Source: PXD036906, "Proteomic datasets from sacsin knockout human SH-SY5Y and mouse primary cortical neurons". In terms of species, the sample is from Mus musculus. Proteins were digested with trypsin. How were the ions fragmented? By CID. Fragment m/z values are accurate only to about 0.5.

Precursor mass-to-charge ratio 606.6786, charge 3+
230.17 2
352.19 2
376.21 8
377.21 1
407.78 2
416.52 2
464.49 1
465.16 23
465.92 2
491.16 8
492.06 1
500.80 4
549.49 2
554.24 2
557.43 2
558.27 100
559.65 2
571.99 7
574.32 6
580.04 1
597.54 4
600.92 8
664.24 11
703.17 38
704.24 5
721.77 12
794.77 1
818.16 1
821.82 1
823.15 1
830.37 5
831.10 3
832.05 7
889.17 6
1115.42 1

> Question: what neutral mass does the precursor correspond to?
1817.014 Da, i.e. (m/z − 1.00728) × 3.

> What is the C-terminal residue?
The residue is lysine (K).

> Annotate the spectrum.
b6++: 558.27
y4: 703.17
b4++: 465.16
b9++: 721.77
b8++: 664.24
y2: 491.16
y1: 376.21
parent-H2O+++: 600.92
y6: 889.17
y4 M+1: 704.24
b5++: 500.80
y1 M+1: 377.21
y2 M+1: 492.06

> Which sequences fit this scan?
{"(tmt)-K(tmt)LNDADPDDK(tmt)": 0.99}